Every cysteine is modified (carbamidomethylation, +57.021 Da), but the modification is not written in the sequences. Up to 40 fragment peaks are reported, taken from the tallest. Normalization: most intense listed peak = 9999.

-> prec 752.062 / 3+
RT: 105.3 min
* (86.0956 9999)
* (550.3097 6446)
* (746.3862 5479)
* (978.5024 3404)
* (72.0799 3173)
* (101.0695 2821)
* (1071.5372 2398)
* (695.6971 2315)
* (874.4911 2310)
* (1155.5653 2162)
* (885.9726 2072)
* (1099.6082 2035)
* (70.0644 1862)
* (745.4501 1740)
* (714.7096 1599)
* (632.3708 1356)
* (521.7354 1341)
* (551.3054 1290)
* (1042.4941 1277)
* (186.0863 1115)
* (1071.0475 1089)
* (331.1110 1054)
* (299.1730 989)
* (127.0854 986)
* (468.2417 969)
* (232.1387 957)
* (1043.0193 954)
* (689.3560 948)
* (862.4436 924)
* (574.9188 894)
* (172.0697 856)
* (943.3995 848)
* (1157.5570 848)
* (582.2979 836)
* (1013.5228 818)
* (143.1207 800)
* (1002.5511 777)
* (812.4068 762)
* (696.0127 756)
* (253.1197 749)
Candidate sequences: {"IGQGESTTFVLPQELTSLVGR plus a sodium ion in place of a proton (+21.982 Da), site not determined": "strong"}
Protein match: Phosphoesterase (hflC, I3R2N0) | Position in protein: 267-287 | Taxon: Haloferax mediterranei | Precursor neutral mass: 2253.164 Da
Annotation:
* 70.06 = imm. P
* 72.08 = imm. V
* 86.10 = imm. L/I
* 101.07 = imm. Q
* 143.12 = a2
* 186.09 = internal GQ
* 232.14 = y2
* 299.17 = b3
* 468.24 = internal LPQE
* 550.31 = y10^2
* 632.37 = y6
* 745.45 = y7
* 746.39 = precursor-17^3
* 874.49 = y8
* 943.40 = b9
* 978.50 = y18^2
* 1002.55 = y9
* 1042.49 = b10
* 1071.05 = y20^2
* 1099.61 = y10
* 1155.57 = b11

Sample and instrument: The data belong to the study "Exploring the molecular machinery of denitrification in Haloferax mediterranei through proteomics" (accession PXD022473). Sample species: Haloferax mediterranei ATCC 33500. The protein sample was treated with trypsin for digestion. These are CID spectra.